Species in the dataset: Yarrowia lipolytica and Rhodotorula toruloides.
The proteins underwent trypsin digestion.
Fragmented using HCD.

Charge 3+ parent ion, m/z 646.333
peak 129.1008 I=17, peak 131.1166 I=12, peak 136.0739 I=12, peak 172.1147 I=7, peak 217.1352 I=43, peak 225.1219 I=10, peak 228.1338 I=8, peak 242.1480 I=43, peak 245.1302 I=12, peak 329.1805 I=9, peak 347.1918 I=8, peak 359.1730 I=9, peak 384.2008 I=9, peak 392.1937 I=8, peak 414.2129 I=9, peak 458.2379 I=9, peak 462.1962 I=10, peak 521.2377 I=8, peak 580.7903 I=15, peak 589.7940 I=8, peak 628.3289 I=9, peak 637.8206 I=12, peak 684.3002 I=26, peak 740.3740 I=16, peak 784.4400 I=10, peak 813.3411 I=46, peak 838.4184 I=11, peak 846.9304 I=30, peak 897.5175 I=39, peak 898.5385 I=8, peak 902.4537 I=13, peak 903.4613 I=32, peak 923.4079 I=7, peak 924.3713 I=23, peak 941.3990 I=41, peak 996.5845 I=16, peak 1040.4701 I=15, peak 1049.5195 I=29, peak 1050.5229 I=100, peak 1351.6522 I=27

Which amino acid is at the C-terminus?
Lysine (K).

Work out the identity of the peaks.
y6 at 813.3411, a2 at 217.1352, y7 at 941.3990, b8 at 897.5175, y15²⁺ at 903.4613, y14²⁺ at 846.9304, y11 at 1351.6522, y5 at 684.3002, y7-NH3 at 924.3713, y1-H2O at 129.1008, y12²⁺ at 740.3740, b9 at 996.5845, y8 at 1040.4701, imm Y at 136.0739, b2 at 245.1302, y14-NH3²⁺ at 838.4184, y7-H2O²⁺ at 462.1962, b7 at 784.4400, b4 at 458.2379, b3 at 359.1730, internal-LN at 228.1338, y3 at 392.1937, y4 at 521.2377

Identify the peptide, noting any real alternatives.
MLNVKPTIVQEYENMK, 99%